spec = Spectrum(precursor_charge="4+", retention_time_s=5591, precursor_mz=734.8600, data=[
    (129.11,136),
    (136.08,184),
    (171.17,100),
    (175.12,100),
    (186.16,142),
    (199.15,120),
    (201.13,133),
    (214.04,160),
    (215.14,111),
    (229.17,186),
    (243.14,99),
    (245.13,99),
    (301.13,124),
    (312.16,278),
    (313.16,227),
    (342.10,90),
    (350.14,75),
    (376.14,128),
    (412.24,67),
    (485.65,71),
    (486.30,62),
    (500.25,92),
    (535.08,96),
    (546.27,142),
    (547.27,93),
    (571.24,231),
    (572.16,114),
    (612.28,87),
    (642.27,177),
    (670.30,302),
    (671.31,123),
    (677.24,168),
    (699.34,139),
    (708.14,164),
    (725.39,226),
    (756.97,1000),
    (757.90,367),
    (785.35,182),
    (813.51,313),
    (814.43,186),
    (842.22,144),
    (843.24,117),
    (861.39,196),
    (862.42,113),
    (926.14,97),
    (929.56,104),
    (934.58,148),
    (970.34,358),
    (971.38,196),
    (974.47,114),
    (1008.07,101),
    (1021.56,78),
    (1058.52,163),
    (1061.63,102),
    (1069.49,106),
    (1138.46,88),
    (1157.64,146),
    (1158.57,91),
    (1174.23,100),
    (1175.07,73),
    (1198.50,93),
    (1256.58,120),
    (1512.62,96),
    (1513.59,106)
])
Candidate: DRPMAVN[Deamidated]GQVEILPMM[Oxidation]YLALSYDHR - 60%; alternatively DRPMAVN[Deamidated]GQVEILPM[Oxidation]MYLALSYDHR - 35%
Measured neutral mass: 2935.411 Da
Marked peaks (first sequence):
y1 175.12
y2 312.16
y3^2 214.04
y5 677.24
y7 861.39
y8 974.47
y12 1512.62
y12^2 756.97
y13^2 813.51
y15^2 934.58
b4 500.25
b5 571.24
b6 670.30
b7 785.35
b8 842.22
b9 970.34
b9^2 485.65
b10 1069.49
b11 1198.50
b21^2 1174.23
a6 642.27
imm Y 136.08
b5 13C 572.16
b6 13C 671.31
y7 13C 862.42
b9 13C 971.38
y12 13C 1513.59

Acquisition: Protein digestion was performed with trypsin. Acquisition details: instrument Orbitrap Fusion, fragmentation HCD. Fragments were measured at unit resolution, so match them within 0.5 m/z.